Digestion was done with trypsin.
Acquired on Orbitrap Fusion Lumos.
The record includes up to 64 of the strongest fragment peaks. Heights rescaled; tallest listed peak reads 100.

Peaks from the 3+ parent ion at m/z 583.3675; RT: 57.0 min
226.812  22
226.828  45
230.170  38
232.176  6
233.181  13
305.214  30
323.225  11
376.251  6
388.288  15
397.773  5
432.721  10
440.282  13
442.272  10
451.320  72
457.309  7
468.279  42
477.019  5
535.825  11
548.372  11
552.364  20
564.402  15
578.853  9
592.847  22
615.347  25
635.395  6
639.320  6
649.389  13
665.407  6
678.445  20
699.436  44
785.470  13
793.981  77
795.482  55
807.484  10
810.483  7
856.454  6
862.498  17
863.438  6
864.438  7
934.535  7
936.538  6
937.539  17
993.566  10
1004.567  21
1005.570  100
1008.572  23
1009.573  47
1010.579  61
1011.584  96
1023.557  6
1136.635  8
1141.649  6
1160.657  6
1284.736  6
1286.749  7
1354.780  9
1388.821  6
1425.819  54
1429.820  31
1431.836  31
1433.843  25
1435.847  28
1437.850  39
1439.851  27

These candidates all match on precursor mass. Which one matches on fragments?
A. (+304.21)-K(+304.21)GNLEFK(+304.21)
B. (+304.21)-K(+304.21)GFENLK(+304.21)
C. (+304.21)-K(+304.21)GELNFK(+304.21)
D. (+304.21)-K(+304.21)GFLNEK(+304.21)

Choice B ((+304.21)-K(+304.21)GFENLK(+304.21)). Matched b and y ions stand at 4 for A, 9 for B, 4 for C and 5 for D.

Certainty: very strong, 99%
Fragment annotation:
mz,ion
305.214,intact tag
397.773,b2++
451.320,y1+
535.825,b4++
564.402,y2+
592.847,b5++
649.389,b6++
678.445,y3+
807.484,y4+
936.538,y5-H2O+
937.539,y5-NH3+
993.566,y6-H2O+
1011.584,y6+